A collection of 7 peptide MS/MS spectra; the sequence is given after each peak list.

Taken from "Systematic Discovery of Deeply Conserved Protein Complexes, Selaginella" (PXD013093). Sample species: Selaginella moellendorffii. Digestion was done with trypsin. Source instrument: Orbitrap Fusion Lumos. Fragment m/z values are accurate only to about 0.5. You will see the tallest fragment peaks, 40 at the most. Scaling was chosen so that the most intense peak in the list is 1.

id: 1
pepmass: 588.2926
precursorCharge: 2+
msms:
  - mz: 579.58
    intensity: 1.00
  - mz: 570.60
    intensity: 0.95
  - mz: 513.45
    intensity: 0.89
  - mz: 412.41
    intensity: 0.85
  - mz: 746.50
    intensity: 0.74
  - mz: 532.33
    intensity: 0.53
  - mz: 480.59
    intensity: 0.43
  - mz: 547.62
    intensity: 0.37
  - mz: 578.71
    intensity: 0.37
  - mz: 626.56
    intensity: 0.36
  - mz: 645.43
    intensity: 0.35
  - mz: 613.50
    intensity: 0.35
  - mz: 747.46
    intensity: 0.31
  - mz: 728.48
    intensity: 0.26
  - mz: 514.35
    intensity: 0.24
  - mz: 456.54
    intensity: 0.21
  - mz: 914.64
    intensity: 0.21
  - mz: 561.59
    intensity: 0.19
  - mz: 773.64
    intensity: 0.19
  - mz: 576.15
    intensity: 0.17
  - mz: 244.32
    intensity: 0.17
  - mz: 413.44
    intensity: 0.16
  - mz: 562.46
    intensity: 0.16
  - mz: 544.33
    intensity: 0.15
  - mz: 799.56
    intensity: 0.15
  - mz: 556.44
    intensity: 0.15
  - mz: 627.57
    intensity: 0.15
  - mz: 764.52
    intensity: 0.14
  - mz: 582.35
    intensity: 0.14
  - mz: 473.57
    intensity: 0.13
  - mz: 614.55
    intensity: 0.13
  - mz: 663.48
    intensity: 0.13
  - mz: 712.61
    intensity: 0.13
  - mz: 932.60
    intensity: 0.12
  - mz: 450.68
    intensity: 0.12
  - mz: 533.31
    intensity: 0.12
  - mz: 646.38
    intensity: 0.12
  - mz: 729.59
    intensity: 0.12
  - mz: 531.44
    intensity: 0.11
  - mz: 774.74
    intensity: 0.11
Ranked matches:
#1 ESWM[Oxidation]LTPAPK (0.99)
Formula: C53H82N12O16S
Share of listed intensity explained: 63%
Bonds covered: 6 of 9
Marked peaks: 244.32 is y(2); 412.41 is y(4); 513.45 is y(5); 626.56 is y(6); 773.64 is y(7); 480.59 is y(8)^2; 663.48 is b(5); 764.52 is b(6); 932.60 is b(8); 532.33 is b(4)-H2O; 645.43 is b(5)-H2O; 746.50 is b(6)-H2O; 914.64 is b(8)-H2O; 579.58 is precursor-H2O^2; 413.44 is y(4) iso1; 514.35 is y(5) iso1; 533.31 is b(4)-H2O iso1; 627.57 is y(6) iso1; 646.38 is b(5)-H2O iso1; 747.46 is b(6)-H2O iso1; 774.74 is y(7) iso1

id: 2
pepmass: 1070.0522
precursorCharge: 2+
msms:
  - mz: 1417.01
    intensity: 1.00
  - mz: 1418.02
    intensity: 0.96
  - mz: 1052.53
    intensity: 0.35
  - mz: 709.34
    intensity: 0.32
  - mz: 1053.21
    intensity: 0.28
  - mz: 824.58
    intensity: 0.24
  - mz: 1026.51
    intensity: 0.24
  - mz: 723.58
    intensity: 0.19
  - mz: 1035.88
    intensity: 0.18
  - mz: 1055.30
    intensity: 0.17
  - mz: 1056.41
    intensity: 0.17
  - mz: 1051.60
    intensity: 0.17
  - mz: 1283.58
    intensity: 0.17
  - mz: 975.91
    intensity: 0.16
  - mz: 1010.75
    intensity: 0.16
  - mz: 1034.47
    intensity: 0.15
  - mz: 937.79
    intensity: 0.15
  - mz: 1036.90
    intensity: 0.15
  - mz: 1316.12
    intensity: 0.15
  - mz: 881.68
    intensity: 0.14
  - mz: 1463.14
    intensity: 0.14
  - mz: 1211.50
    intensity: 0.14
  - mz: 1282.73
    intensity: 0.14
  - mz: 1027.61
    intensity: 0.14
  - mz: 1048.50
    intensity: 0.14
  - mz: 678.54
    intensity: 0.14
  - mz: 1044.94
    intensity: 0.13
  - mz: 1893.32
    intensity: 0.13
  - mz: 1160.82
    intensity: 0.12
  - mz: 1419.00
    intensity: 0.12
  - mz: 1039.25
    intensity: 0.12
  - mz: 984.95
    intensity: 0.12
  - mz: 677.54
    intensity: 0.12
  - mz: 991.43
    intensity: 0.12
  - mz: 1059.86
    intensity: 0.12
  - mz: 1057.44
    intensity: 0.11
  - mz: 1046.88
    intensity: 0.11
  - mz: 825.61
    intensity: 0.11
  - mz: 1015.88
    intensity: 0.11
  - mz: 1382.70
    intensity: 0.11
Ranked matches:
#1 LLYDAFPPWVIFPEFER (0.90)
Formula: C108H147N21O25
Share of listed intensity explained: 42%
Bonds covered: 4 of 16
Marked peaks: 677.54 is y(5); 824.58 is y(6); 937.79 is y(7); 1417.01 is y(11); 709.34 is y(11)^2; 723.58 is b(6); 1316.12 is b(11); 1463.14 is b(12); 825.61 is y(6) iso1; 1418.02 is y(11) iso1

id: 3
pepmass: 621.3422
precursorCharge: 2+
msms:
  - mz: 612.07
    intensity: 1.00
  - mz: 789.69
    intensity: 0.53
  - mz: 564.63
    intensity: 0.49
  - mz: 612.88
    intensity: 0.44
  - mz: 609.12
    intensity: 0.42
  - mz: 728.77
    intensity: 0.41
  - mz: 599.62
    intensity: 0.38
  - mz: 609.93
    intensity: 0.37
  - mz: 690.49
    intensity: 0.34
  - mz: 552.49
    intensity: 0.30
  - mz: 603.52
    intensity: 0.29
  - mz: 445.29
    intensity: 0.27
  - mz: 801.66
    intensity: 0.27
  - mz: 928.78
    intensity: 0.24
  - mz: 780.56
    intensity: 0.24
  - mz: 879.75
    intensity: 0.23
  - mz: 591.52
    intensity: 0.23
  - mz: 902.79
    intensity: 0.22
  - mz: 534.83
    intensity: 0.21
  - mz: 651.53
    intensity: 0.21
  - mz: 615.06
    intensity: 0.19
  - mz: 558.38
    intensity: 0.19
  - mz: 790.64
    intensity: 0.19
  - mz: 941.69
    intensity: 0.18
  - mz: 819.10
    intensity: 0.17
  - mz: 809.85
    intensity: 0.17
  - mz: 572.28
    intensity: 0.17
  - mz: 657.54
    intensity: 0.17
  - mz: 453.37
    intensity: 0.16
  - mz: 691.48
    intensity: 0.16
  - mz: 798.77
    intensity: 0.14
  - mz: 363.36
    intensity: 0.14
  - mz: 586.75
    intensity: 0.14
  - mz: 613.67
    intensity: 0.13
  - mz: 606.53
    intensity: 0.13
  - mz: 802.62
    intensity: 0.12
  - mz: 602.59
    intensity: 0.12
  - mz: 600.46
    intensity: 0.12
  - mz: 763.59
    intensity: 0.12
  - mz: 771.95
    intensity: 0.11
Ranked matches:
#1 GGPQLVVEVSEK (0.99)
Formula: C54H92N14O19
Share of listed intensity explained: 35%
Bonds covered: 7 of 11
Marked peaks: 363.36 is y(3); 591.52 is y(5); 690.49 is y(6); 789.69 is y(7); 902.79 is y(8); 564.63 is y(10)^2; 453.37 is b(5); 552.49 is b(6); 651.53 is b(7); 780.56 is b(8); 879.75 is b(9); 763.59 is b(8)-NH3; 691.48 is y(6) iso1; 790.64 is y(7) iso1

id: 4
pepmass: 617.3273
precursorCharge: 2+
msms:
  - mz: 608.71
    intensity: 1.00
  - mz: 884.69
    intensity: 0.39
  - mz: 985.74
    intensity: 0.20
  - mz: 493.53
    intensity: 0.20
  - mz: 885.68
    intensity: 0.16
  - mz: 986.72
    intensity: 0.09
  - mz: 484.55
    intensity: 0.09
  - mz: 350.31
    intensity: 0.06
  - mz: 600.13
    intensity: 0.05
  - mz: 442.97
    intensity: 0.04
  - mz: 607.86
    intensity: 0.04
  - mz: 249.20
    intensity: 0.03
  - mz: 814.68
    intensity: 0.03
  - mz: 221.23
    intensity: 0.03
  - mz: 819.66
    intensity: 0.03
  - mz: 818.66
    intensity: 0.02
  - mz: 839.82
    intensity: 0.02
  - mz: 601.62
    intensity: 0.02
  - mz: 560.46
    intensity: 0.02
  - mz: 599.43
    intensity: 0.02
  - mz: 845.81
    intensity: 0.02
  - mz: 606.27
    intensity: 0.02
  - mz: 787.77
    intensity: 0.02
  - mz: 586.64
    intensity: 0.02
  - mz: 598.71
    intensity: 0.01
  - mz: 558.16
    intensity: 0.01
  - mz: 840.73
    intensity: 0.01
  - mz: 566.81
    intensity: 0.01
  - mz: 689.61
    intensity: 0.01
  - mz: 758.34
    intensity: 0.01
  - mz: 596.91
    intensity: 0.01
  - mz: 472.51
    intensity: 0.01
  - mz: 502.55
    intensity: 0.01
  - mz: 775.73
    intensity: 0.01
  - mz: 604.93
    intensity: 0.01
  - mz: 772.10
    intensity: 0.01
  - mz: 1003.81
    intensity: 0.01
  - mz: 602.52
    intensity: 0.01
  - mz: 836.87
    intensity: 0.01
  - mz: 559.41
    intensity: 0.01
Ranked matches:
#1 TFTPDAEILAR (0.99)
Formula: C55H88N14O18
Share of listed intensity explained: 82%
Bonds covered: 3 of 10
Marked peaks: 601.62 is y(5); 884.69 is y(8); 442.97 is y(8)^2; 985.74 is y(9); 493.53 is y(9)^2; 249.20 is b(2); 350.31 is b(3); 484.55 is y(9)-H2O^2; 221.23 is a(2); 608.71 is precursor-H2O^2; 885.68 is y(8) iso1; 986.72 is y(9) iso1

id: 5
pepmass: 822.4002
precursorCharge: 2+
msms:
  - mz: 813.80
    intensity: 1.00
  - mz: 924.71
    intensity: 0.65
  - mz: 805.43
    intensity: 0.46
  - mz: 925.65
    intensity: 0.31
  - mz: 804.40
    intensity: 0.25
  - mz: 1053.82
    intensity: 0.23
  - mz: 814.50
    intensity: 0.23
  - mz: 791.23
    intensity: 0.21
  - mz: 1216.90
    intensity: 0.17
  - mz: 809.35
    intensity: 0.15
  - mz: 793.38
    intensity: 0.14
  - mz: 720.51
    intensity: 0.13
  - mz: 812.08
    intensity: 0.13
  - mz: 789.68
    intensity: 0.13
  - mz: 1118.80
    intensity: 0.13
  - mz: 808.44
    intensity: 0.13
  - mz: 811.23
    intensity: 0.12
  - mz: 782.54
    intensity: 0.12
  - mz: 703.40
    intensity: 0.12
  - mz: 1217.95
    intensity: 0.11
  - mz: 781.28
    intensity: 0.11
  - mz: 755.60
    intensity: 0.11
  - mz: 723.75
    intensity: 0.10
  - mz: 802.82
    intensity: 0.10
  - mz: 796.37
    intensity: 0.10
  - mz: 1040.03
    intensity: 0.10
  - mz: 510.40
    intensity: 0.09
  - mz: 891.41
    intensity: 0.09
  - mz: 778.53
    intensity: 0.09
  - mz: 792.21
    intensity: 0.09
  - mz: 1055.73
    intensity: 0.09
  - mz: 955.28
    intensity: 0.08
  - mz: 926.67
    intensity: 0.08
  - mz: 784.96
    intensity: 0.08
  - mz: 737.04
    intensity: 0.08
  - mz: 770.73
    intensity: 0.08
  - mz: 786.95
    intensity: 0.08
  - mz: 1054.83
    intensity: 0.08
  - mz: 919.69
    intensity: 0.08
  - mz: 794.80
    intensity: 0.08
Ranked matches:
#1 QADLYEPGSPYYIK (0.90)
Formula: C77H110N16O24
Share of listed intensity explained: 43%
Bonds covered: 4 of 13
Marked peaks: 770.73 is y(6); 924.71 is y(8); 1053.82 is y(9); 1216.90 is y(10); 720.51 is b(6); 703.40 is b(6)-NH3; 813.80 is precursor-H2O^2; 925.65 is y(8) iso1; 1054.83 is y(9) iso1; 1217.95 is y(10) iso1

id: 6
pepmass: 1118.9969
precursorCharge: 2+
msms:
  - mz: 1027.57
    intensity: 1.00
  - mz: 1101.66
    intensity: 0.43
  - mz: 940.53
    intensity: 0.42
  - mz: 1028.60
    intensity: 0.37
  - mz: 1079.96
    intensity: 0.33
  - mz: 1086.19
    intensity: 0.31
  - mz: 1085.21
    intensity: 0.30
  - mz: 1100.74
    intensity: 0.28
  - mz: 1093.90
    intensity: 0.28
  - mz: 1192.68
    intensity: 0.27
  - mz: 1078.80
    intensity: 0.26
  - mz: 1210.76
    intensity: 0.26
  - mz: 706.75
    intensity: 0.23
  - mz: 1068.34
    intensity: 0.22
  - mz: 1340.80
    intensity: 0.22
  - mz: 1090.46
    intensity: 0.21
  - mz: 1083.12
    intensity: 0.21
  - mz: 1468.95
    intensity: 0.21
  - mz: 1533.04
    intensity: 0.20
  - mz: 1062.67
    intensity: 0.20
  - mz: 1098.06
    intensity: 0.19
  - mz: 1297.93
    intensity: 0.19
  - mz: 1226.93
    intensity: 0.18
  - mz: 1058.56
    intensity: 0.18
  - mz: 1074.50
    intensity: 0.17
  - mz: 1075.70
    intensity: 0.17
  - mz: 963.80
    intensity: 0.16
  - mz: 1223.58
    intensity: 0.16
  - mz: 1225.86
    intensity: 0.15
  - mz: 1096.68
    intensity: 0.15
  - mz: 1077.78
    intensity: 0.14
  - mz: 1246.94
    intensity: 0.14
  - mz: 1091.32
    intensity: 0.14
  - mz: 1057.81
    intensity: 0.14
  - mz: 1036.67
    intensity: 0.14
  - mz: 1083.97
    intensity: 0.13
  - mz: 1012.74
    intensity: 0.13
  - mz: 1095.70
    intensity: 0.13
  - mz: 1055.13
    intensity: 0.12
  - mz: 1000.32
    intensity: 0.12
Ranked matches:
#1 QAVAQAEAGADVVSPSDM[Oxidation]M[Oxidation]DGR (0.90)
Formula: C88H145N27O37S2
Share of listed intensity explained: 39%
Bonds covered: 7 of 21
Marked peaks: 940.53 is y(8); 1027.57 is y(9); 1225.86 is y(11); 1340.80 is y(12); 706.75 is y(13)^2; 1468.95 is y(14); 1055.13 is y(21)^2; 1012.74 is b(11); 1210.76 is b(13); 1297.93 is b(14); 1192.68 is b(13)-H2O; 1028.60 is y(9) iso1

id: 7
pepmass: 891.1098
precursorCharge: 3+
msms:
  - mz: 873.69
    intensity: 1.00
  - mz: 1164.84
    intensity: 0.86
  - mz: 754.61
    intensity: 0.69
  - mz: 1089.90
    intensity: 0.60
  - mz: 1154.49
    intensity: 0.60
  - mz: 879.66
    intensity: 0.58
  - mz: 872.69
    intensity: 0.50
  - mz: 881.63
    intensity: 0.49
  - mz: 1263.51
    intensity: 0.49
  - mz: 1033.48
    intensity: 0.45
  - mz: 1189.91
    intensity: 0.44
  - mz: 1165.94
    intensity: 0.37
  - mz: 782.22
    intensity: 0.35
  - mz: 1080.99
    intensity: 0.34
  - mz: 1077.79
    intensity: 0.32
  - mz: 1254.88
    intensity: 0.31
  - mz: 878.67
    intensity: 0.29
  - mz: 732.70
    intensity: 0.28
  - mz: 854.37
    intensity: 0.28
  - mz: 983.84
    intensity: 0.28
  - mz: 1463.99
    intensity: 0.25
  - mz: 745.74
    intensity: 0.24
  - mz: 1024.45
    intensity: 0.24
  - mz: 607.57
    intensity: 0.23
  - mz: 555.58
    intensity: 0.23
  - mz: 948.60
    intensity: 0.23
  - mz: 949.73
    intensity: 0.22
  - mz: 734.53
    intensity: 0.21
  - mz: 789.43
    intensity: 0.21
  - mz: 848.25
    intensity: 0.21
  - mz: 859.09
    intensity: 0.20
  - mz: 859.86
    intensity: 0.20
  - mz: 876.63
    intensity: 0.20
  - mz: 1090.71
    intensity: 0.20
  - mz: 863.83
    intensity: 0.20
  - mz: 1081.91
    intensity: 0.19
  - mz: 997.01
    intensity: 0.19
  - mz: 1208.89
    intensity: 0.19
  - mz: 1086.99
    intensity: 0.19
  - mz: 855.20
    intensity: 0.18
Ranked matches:
#1 LHGGSPANFLDVGGNASENQVIEAFK (0.99)
Formula: C117H179N33O39
Share of listed intensity explained: 57%
Bonds covered: 12 of 25
Marked peaks: 607.57 is y(5); 948.60 is y(8); 1077.79 is y(9); 1164.84 is y(10); 1463.99 is y(14); 732.70 is y(14)^2; 782.22 is y(15)^2; 734.53 is b(8); 881.63 is b(9); 555.58 is b(11)^2; 1208.89 is b(12); 754.61 is b(16)^2; 983.84 is b(20)^2; 1033.48 is b(21)^2; 1089.90 is b(22)^2; 1189.91 is b(24)^2; 1263.51 is b(25)^2; 745.74 is b(16)-H2O^2; 1154.49 is y(22)^2 or b(23)^2; 1165.94 is y(10) iso1